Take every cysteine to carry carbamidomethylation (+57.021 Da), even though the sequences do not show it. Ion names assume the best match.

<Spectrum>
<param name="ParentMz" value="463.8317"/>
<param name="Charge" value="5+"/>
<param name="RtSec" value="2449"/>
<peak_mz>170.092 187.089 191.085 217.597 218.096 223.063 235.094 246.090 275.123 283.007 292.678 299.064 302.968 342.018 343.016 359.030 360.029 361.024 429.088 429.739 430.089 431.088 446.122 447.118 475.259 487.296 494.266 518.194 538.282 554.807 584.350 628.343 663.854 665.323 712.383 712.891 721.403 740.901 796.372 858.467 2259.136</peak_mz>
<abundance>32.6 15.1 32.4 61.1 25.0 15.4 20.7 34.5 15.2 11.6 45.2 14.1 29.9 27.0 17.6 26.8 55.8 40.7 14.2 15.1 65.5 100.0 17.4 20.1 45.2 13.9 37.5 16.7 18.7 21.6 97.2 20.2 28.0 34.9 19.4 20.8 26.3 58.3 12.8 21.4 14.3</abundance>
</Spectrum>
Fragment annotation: 218.096 a2, 246.090 b2, 275.123 internal HH, 292.678 y5^2, 429.739 y7^2, 475.259 y12^3, 487.296 y4, 494.266 y13^3, 518.194 b5, 554.807 y9^2, 584.350 y5, 628.343 y10^2, 663.854 y11^2, 712.383 y12^2, 712.891 y12^2 M+1, 721.403 y6, 740.901 y13^2, 858.467 y7
Rank 1: NMSGQVSMGPAFIHHHPPKSR
Conf.: 99%
Modifications: none; Calculated monoisotopic mass: 2314.1212 Da; Matched intensity: 45%; Bonds covered: 11 of 20; Protein match: TGF-beta-activated kinase 1 and MAP3K7-binding protein 2 (TAB2, Q9NYJ8); Residues: 421-441; Observed mass: 2314.122 Da

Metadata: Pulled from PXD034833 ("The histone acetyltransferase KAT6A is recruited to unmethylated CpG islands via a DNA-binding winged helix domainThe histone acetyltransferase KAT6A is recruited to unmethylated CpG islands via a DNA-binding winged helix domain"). The sample derives from Homo sapiens. Sample conditions: strain: HEK293; material: cells; extract: FLAG immunoprecipitation. Protein cleavage by trypsin. Instrument: Q Exactive HF; fragmentation: HCD.